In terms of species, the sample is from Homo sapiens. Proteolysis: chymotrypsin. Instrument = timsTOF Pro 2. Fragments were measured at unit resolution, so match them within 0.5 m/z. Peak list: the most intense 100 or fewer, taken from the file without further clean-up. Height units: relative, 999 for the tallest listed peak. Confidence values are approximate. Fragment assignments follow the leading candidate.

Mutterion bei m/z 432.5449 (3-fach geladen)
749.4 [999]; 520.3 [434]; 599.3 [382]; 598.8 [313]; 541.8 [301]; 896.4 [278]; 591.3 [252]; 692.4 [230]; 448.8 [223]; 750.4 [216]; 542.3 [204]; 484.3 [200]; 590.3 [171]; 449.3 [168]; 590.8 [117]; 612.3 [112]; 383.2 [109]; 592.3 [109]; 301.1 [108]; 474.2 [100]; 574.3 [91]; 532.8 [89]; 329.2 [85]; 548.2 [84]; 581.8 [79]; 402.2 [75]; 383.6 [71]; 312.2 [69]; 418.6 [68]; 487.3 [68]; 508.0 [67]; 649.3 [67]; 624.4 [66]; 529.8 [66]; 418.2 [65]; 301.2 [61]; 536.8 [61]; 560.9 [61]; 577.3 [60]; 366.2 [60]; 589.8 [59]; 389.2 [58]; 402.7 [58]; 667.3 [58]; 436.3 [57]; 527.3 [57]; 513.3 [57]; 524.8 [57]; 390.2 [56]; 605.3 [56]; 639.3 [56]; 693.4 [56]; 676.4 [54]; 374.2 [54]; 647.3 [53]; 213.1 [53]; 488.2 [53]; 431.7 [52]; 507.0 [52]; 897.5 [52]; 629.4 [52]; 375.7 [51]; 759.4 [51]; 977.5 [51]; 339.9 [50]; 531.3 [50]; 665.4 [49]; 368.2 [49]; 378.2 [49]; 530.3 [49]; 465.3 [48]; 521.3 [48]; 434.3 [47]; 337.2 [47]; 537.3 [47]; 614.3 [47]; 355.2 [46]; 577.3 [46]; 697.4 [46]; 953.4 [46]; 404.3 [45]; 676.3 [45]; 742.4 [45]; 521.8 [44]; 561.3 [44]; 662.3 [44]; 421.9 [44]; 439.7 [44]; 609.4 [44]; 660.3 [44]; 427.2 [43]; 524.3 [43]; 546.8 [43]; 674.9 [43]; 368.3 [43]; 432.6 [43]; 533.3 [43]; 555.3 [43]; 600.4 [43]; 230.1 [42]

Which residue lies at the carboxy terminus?
Residue: histidine (H).

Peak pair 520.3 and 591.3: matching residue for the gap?
The residue mass of alanine (A) is 71.0, which matches the gap of 71.0.

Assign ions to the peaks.
383.2 is y3 +RAH; 520.3 is y4 +H; 591.3 is y5 +A; 692.4 is y6 +T; 749.4 is y7 +G; 896.4 is y8 +F; 484.3 is y9^2 +A; 541.8 is y10^2 +D; 598.8 is y11^2 +N; 329.2 is b3 +VND; 574.3 is y5-NH3; 532.8 is y10-H2O^2; 301.1 is a3; 521.3 is y4 13C; 592.3 is y5 13C; 693.4 is y6 13C; 750.4 is y7 13C; 897.5 is y8 13C

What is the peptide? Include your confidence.
VNDAFGTAHRAH
Posterior probability: 0.99
Also possible: none close

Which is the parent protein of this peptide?
Phosphoglycerate kinase 1 (PGK1, P00558), residues 162 to 173 (other genes whose proteins hold it: 1).

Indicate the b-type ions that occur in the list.
b3.

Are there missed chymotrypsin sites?
1, located after F5.

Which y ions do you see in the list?
y3, y4, y5, y6, y7, y8, y9, y10 and y11.